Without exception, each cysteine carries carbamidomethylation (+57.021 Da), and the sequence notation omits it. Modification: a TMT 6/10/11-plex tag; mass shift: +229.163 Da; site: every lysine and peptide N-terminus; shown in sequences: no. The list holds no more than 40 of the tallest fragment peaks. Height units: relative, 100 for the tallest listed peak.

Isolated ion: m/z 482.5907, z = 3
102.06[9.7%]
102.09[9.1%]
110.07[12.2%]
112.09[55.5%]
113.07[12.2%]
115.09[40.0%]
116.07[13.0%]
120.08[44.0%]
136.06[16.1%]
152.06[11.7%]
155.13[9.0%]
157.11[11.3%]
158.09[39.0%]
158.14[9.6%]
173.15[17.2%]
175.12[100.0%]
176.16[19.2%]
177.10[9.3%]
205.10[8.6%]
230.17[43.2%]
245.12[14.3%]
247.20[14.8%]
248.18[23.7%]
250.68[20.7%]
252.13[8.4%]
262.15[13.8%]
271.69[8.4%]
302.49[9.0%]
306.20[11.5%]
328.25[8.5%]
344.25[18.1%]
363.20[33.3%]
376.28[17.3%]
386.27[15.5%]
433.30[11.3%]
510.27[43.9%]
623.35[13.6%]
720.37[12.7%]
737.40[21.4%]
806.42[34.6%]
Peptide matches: {"RRS[Phospho]NLFTSR": 0.50, "RRS[Phospho]NIFTSR": 0.50}
Mass alone cannot separate the I and L versions.
Observed mass: 1444.750 Da
Fragment matches under the best match: 175.12 [y1] | 262.15 [y2] | 363.20 [y3] | 510.27 [y4] | 623.35 [y5] | 737.40 [y6] | 386.27 [b1] | 271.69 [b2²⁺] | 157.11 [y1-H2O] | 158.09 [y1-NH3] | 245.12 [y2-NH3] | 720.37 [y6-NH3] | 306.20 [b3-H3PO4²⁺] | 112.09 [immonium R-NH3] | 120.08 [immonium F] | 230.17 [whole tag]

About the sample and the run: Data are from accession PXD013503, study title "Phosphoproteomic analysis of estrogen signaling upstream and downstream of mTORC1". This one is from Homo sapiens. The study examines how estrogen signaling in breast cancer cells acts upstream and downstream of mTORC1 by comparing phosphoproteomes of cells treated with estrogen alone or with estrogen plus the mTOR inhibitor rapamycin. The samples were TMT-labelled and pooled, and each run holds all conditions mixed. The instrument in this experiment was Q Exactive.